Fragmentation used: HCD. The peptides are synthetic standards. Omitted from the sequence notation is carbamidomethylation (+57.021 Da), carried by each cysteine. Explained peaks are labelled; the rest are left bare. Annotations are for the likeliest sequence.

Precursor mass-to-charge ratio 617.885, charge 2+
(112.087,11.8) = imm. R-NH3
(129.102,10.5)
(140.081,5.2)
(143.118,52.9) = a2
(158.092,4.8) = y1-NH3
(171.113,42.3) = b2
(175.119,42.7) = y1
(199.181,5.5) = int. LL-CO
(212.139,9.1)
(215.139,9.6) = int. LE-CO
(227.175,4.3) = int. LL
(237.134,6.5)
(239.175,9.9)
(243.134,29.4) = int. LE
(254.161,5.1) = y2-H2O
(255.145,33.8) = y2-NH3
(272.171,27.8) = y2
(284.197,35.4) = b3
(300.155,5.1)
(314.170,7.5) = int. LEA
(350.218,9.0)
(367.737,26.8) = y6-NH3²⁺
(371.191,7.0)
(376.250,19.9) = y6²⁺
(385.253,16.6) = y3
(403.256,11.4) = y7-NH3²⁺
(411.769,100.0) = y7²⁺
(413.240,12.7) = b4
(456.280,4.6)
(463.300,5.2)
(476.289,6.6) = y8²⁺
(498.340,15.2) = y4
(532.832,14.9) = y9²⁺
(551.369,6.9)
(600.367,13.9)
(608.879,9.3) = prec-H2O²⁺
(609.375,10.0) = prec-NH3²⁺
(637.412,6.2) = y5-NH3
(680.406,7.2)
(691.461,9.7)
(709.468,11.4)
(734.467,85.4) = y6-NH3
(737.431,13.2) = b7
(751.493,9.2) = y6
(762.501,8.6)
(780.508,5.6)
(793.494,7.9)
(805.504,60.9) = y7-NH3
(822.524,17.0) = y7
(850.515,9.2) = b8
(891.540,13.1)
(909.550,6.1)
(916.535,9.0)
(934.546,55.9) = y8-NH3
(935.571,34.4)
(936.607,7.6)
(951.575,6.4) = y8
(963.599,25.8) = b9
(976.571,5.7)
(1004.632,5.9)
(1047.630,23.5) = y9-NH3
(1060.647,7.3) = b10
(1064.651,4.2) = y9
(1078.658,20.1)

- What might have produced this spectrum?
  GLLEAPRILPR
ID confidence: firm, 99%

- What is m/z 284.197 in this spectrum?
  Ion b3 is the peak at m/z 284.197: the first 3 residues (GLL), charge 1+.